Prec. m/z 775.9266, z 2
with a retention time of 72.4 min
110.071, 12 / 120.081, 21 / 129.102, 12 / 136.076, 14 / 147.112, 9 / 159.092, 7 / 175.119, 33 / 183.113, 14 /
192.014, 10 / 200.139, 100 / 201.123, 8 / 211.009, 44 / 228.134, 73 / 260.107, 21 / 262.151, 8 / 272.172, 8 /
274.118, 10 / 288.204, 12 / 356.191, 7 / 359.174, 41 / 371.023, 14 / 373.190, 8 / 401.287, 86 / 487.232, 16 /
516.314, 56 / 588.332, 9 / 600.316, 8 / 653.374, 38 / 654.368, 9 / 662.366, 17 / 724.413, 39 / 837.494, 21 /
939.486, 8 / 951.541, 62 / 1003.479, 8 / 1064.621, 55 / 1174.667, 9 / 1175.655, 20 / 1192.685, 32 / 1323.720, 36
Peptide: NLMQLNLAHN[Deamidated]ILR [near certain]
PTMs: deamidation on N10; Chemical formula: C67H115N21O19S; Calculated mass: 1549.8399 Da; Explained intensity: 79%; Protein: Prolargin (PRELP, P51888); Location: 222-234; Taxon: Homo sapiens; Measured neutral mass: 1549.839 Da
Peaks accounted for: 175.12 = y1; 288.20 = y2; 401.29 = y3; 516.31 = y4; 653.37 = y5; 724.41 = y6; 837.49 = y7; 951.54 = y8; 1064.62 = y9; 1192.69 = y10; 1323.72 = y11; 662.37 = y11^2; 228.13 = b2; 359.17 = b3; 487.23 = b4; 600.32 = b5; 1175.66 = y10-NH3; 588.33 = y10-NH3^2; 200.14 = a2; 260.11 = int(MQ); 356.19 = int(QLN); 373.19 = int(LMQ); 110.07 = H immonium

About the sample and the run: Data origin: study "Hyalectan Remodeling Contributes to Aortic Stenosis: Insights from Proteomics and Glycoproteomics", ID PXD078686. Biological source: Homo sapiens. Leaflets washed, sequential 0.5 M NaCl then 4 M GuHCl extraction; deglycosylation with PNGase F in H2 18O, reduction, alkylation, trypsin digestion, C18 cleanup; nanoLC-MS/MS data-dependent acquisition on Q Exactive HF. Recorded for this sample: material: aortic valve leaflet; extract: 4 M guanidine hydrochloride extract (core matrisome), deglycosylated. Protein digestion was performed with trypsin. Acquisition: HCD on Q Exactive HF.